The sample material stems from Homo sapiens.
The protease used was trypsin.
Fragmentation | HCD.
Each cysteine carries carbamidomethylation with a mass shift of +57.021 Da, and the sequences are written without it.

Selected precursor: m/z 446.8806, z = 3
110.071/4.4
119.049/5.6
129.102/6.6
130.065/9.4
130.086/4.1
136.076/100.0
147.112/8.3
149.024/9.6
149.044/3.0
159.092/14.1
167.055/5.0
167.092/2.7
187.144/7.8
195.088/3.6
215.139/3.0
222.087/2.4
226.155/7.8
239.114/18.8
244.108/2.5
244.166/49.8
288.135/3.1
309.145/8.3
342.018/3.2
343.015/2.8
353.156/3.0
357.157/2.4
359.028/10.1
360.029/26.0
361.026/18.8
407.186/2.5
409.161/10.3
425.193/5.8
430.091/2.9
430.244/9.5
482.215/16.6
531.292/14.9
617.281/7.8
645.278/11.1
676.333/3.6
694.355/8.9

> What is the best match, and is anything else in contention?
- THWGYYTWPK (prob. 99%)

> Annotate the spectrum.
H immonium = 110.07, y1-H2O = 129.10, y1-NH3 = 130.09, Y immonium = 136.08, y1 = 147.11, W immonium = 159.09, y2-H2O = 226.16, b2 = 239.11, int. WG = 244.11, y2 = 244.17, int. TW = 288.14, b3-H2O = 407.19, b3 = 425.19, y3 = 430.24, b4 = 482.22, y4 = 531.29, a5 = 617.28, b5 = 645.28, y5 = 694.36

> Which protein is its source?
Proteasome activator complex subunit 4 (PSME4, Q14997), residues 1272 to 1281.

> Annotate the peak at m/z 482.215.
It is b4 at m/z 482.215: the first 4 residues (THWG), charge 1+.

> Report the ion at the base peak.
The identity of the m/z 136.076 peak is Y immonium: the immonium ion of tyrosine.

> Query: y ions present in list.
y1, y2, y3, y4 and y5.